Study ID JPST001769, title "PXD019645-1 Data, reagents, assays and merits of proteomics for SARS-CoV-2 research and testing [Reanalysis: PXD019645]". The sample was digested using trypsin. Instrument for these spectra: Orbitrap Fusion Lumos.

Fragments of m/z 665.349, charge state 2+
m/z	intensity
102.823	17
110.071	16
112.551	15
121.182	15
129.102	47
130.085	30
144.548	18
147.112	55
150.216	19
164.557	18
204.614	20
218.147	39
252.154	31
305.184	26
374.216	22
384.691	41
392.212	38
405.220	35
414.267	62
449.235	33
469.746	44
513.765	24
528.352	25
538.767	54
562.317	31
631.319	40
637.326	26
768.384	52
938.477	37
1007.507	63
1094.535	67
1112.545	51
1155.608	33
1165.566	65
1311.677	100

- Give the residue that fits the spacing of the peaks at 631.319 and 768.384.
  It works out to 137.065, which fits histidine (H) (residue mass 137.059).

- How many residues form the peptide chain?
  The peptide has 12 residues.

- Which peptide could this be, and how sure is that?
  FTRPEHLGSSAK
ID confidence: 0.99

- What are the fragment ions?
  imm(H)	110.071
y1-H2O	129.102
y1-NH3	130.085
y1	147.112
y2	218.147
y3	305.184
b6++	384.691
y4	392.212
b3	405.220
y5	449.235
b8++	469.746
y6	562.317
b5	631.319
b6	768.384
b8	938.477
b9-H2O	1007.507
b10-H2O	1094.535
b10	1112.545
b11-H2O	1165.566

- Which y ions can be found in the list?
  y1, y2, y3, y4, y5 and y6.

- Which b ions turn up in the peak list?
  b3, b5, b6, b8 and b10.

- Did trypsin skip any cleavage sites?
  Zero missed sites.

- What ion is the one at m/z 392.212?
  m/z 392.212 = y4; the last 4 residues (SSAK), charge 1+.